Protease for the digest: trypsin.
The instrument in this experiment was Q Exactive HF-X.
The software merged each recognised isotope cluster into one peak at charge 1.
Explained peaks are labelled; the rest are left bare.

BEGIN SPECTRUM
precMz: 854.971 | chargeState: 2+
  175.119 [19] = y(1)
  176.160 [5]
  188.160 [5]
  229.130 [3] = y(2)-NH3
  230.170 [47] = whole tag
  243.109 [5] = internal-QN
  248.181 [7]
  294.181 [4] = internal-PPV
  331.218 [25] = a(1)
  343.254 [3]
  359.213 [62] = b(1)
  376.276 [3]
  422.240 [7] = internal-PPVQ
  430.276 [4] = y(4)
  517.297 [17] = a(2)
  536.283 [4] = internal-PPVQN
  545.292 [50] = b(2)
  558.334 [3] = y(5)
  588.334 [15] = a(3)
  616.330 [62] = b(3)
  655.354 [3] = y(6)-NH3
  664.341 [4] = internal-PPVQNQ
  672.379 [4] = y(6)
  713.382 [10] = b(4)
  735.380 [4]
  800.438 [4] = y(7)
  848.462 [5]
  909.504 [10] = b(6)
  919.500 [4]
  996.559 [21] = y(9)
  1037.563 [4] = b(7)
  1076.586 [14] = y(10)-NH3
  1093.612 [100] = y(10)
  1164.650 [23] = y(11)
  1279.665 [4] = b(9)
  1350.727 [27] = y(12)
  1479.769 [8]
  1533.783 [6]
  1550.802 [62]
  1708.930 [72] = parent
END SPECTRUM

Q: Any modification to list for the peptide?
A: Yes - a TMT 6/10/11-plex tag on the N-terminus.

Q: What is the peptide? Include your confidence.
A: [TMT6plex]-EWAPPVQNQALAR
Match confidence: 99%